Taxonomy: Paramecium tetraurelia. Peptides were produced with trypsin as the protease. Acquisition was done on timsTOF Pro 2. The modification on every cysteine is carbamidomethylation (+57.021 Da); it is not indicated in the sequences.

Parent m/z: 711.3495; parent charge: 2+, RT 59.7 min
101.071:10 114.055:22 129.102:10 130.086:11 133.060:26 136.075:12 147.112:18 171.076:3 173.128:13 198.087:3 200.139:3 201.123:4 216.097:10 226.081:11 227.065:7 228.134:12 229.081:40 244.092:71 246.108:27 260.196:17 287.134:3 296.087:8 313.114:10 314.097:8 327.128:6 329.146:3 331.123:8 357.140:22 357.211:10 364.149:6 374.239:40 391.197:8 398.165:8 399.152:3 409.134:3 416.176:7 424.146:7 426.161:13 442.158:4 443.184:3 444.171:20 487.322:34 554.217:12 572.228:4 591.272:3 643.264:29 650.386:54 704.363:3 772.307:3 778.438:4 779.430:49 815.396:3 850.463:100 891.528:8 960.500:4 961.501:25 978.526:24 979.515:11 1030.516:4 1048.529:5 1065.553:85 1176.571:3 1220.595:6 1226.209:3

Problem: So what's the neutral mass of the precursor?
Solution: Computed: 1420.684 Da. Method: (m/z − 1.00728) × 2.

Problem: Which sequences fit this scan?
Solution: [+42.0106]-ADQSQAEYLNLK, 0.99

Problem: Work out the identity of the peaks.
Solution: 101.071 -> immonium Q, 114.055 -> b1, 129.102 -> y1-H2O, 130.086 -> y1-NH3, 136.075 -> immonium Y, 147.112 -> y1, 198.087 -> int. QS-H2O, 200.139 -> int. LN-CO, 216.097 -> int. QS, 228.134 -> int. LN, 229.081 -> b2, 244.092 -> int. DQ, 260.196 -> y2, 287.134 -> int. SQA, 313.114 -> int. DQS-H2O, 329.146 -> a3, 331.123 -> int. DQS, 357.140 -> b3, 357.211 -> y3-NH3, 364.149 -> int. AEY, 374.239 -> y3, 391.197 -> int. YLN, 416.176 -> a4, 426.161 -> b4-H2O, 444.171 -> b4, 487.322 -> y4, 554.217 -> b5-H2O, 572.228 -> b5, 643.264 -> b6, 650.386 -> y5, 772.307 -> b7, 779.430 -> y6, 850.463 -> y7, 961.501 -> y8-NH3, 978.526 -> y8, 1048.529 -> y9-NH3, 1065.553 -> y9

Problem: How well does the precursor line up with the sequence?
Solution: Calculated m/z 711.3490 implies an error of +0.7 ppm.

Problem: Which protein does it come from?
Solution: Ubiquitin-like domain-containing protein (GSPATT00012821001, A0D2P6), residues 2 to 13; number of other genes with the same peptide: 3.

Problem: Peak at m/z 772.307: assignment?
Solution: The peak at m/z 772.307 is b7: the first 7 residues (ADQSQAE), charge 1+.